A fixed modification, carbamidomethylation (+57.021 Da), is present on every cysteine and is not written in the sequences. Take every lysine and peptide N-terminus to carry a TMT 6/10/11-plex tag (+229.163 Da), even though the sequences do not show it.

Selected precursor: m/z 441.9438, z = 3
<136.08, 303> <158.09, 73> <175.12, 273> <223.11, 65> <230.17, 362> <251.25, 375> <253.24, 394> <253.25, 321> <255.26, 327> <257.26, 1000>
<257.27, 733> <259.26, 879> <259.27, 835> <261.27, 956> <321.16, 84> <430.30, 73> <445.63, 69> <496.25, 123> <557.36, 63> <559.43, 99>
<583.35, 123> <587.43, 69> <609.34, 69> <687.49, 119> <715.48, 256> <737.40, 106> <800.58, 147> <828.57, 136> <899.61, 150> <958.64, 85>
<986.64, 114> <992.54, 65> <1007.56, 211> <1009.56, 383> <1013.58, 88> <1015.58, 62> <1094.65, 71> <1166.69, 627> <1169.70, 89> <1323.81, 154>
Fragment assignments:
175.12  y1
496.25  y4
609.34  y5
737.40  y6
587.43  b1
715.48  b2
828.57  b3
899.61  b4
986.64  b5
158.09  y1-NH3
321.16  y2-NH3
559.43  a1
687.49  a2
800.58  a3
958.64  a5
1323.81  precursor
136.08  imm(Y)
230.17  cleaved tag
Top candidate: KQIASYR (99%)
PTMs: only the fixed ones
Elemental formula: C54[13C]8H104N14[15N]2O15
Precursor error: +1.5 ppm
Share of listed intensity explained: 26%
Cleavages seen: 6 of 6
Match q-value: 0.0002
Neutral mass: 1322.810 Da

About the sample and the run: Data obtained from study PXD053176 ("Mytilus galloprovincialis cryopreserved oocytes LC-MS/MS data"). Source species: Mytilus galloprovincialis. Sample details: material: oocytes; multiplexed conditions: seawater control, DMSO 1.5 M, ethylene glycol 1.5 M, each cryoprotectant with flash freezing or monitored slow freezing; fraction: 6. Protease used: trypsin. Measurements were performed with LTQ Orbitrap Elite as the instrument.